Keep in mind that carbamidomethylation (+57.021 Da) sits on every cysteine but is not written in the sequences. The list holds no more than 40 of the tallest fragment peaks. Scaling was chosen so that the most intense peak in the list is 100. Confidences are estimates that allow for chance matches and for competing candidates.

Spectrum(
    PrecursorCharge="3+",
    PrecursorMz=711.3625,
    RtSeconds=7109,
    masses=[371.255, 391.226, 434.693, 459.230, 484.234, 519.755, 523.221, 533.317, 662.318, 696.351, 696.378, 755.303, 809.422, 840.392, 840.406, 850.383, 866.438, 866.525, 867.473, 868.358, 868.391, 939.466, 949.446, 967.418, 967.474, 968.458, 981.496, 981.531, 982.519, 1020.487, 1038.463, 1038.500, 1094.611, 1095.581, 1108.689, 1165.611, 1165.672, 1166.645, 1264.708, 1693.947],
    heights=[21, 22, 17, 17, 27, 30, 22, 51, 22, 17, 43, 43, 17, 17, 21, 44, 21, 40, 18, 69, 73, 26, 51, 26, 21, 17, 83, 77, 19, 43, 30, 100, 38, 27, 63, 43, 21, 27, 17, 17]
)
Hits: {"ESGTHDQLVALDGLYAAMLK": "highly likely, 90%"}
Monoisotopic mass: 2131.0620 Da
Precursor error: +1.7 ppm
Intensity explained: 56%
Cleavages seen: 8 of 19
Organism: Fasciola hepatica
Peak labels: b8++ at 434.693, b9++ at 484.234, b10++ at 519.755, y5 at 533.317, b13++ at 662.318, y6 at 696.378, b7 at 755.303, a8 at 840.392, b8-H2O at 850.383, b8 at 868.391, a9 at 939.466, b9-H2O at 949.446, b9 at 967.474, y9 at 981.496, b10-H2O at 1020.487, b10 at 1038.500, y10 at 1094.611, y11 at 1165.611, y12 at 1264.708

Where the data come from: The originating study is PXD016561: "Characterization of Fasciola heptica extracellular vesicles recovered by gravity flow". Origin (species): Fasciola hepatica. Experimental condition: material: extracellular vesicles from excretory-secretory products; time: adult stage, 5 h culture; extract: gravity flow dialysis isolation. The protein sample was treated with trypsin for digestion.